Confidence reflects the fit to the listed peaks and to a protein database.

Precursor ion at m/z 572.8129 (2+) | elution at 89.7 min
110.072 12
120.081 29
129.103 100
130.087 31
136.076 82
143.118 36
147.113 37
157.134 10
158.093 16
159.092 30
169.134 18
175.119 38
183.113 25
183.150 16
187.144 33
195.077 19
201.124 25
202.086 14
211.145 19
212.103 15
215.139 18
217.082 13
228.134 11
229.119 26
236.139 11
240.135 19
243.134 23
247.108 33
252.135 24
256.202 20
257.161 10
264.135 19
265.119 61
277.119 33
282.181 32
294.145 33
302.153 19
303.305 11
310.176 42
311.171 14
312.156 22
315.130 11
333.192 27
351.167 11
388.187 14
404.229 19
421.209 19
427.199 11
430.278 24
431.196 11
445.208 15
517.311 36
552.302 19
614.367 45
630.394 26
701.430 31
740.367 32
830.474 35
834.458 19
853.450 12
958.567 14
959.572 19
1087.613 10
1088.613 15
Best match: NPVGYPLAWK
Conf.: 99%
PTMs: none
Calculated mass: 1143.6077 Da
Share of listed intensity explained: 35%
Bonds covered: 7 of 9
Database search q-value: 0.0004
Protein: Endoplasmic reticulum aminopeptidase 1 (Erap1, Q9EQH2)
Residues: 831-840
Species: Mus musculus
Precursor neutral mass: 1143.611 Da
Residues the ladder does not order: N1-P2, G4-Y5
Matched peaks:
y1-H2O+: 129.10
Y immonium: 136.08
y5+: 614.37
y1+: 147.11
y4+: 517.31
b3-NH3+: 294.15
internal-PLA: 282.18
y1-NH3+: 130.09
W immonium: 159.09
y2+: 333.19
b2-NH3+: 195.08
y7+: 834.46
y3+: 404.23
b2+: 212.10
b3+: 311.17
b4-NH3+: 351.17
Further peaks fit a co-eluting peptide: LDTLNAEKEALSGVVR (3+), giving y1+ 175.12, b2+ 229.12, y4+ 430.28, y6+ 630.39, y7+ 701.43, y8+ 830.47, y9+ 958.57, y10+ 1087.61

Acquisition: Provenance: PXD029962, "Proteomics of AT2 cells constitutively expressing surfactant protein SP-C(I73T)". The origin of the sample is Mus musculus. Sample details: strain: C57BL/6J; material: isolated lung alveolar type 2 cells; genotype: Sftpc I73T knock-in (I73T/CreERT). Enzyme: trypsin. Fragmentation by HCD; spectra measured on Q Exactive HF.